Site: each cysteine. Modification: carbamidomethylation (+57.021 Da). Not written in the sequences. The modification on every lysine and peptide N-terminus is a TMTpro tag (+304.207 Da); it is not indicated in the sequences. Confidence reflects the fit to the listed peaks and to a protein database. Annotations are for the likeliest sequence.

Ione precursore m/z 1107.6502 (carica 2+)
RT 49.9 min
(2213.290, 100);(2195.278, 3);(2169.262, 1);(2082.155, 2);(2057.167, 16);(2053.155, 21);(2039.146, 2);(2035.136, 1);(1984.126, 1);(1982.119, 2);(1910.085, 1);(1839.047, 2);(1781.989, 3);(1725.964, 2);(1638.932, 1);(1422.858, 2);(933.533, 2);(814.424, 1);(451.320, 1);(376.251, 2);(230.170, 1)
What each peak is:
m/z 1839.047: y11
m/z 1725.964: y10
m/z 376.251: b1
m/z 451.320: y1
m/z 814.424: b5
m/z 1638.932: y9
Best candidate: ALSSEGKPYVTK with a sodium ion in place of a proton (+21.982 Da); the site is not settled
P(correct): 0.40
Other contenders: something unlisted 0.60
Neutral mass: 2213.286 Da

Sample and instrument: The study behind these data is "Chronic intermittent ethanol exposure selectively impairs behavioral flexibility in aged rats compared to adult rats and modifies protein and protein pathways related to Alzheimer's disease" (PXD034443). Biological source: Rattus norvegicus. The peptides result from digestion with trypsin. Run on Q Exactive HF.